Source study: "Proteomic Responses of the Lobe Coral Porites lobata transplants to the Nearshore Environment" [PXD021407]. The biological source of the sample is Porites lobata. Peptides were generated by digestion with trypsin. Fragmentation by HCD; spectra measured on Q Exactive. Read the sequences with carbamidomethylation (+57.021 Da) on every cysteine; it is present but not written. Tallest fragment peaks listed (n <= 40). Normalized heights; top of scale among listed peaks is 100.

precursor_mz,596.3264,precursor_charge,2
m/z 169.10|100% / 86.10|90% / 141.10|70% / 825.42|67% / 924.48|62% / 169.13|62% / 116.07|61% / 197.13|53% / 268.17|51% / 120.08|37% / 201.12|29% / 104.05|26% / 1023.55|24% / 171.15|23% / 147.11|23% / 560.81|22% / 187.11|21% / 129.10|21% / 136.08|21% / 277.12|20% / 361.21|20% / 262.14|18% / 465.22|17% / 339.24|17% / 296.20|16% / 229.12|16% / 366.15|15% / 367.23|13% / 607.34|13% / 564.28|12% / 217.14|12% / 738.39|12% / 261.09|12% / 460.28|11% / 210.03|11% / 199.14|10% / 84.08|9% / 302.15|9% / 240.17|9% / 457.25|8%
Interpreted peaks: y1 +K at 147.11 | y2 +D at 262.14 | y3 +V at 361.21 | y4 +V at 460.28 | y5 +F at 607.34 | y6 +M at 738.39 | y7 +S at 825.42 | y8 +V at 924.48 | y9 +V at 1023.55 | y10++ +P at 560.81 | b2 +AP at 169.10 | b3 +V at 268.17 | b4 +V at 367.23 | y1-H2O at 129.10 | a2 at 141.10 | a3 at 240.17 | a4 at 339.24 | PV-CO internal at 169.13 | VV-CO internal at 171.15 | VS internal at 187.11 | PV internal at 197.13 | VV internal at 199.14 | PVV internal at 296.20 | SMF internal at 366.15 | VSMF internal at 465.22 | imm K-NH3 at 84.08 | imm M at 104.05 | imm F at 120.08
Assignment: APVVSMFVVDK [very strong, 99%]
Mods: none
Theoretical neutral mass: 1190.6369 Da
Explained intensity: 74%
Species: Porites lobata
Observed mass: 1190.638 Da
Order not shown by the fragments: none